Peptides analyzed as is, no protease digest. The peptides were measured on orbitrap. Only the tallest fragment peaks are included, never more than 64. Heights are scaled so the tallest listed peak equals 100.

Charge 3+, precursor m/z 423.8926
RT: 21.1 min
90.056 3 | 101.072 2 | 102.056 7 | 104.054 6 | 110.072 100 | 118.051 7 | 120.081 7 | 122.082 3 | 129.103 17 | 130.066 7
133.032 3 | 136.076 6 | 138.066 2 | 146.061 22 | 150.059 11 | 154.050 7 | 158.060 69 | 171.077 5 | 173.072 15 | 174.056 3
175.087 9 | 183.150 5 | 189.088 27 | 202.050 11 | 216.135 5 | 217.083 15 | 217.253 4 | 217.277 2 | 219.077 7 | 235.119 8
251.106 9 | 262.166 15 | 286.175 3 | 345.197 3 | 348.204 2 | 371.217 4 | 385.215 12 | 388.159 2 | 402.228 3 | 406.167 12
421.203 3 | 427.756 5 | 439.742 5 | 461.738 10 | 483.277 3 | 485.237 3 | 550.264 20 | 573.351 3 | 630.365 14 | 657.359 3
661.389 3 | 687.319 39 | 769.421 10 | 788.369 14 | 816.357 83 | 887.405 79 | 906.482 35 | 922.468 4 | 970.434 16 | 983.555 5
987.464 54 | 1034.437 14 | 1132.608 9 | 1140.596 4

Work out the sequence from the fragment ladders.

Given a precursor m/z of 423.8926 and a charge of 3+, the neutral mass equals 1268.656 Da.

The y-ion series, read from the C-terminus, with a start of 19.018 (water plus a proton):
y1 150.059: +131.041 = M
y2 251.106: +101.047 = T
y? 922.468: +671.362 = a gap of unknown composition
y? 1132.608: +210.140 = possibly L/I + P (order not shown)
Delta mass, final y ion to intact peptide (MH+): 137.06 = H

Start at 1.007 (a proton) and follow the b series from the N-terminus:
b2 235.119: +234.112 = possibly A + Y, or F + S, or H + P (order not shown)
b3 348.204: +113.085 = L/I
b? 769.421: +421.217 = a gap of unknown composition
b? 906.482: +137.061 = H
Subtract the last b ion from the whole peptide (MH+, less water): 345.17 = a gap of unknown composition

From b 235.119, y 1132.608 and the neutral mass: 97.06 = P
From b 906.482, y 251.106 and the neutral mass: 113.08 = L/I

So far the sequence reads HPL(421.217 Da)HLTM, with masses in place of the unread parts. Leu and Ile weigh the same, so both are written L.

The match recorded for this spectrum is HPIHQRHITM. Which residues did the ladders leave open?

421.217 = HQR (calculated 421.219)
Total: 1268.656 Da calculated, 1268.656 Da from the precursor.

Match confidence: 99%
Annotated peaks:
150.059	y1
251.106	y2
922.468	y7
461.738	y7 2+
1132.608	y9
235.119	b2
348.204	b3
769.421	b6
385.215	b6 2+
906.482	b7
101.072	immonium Q
104.054	immonium M
110.072	immonium H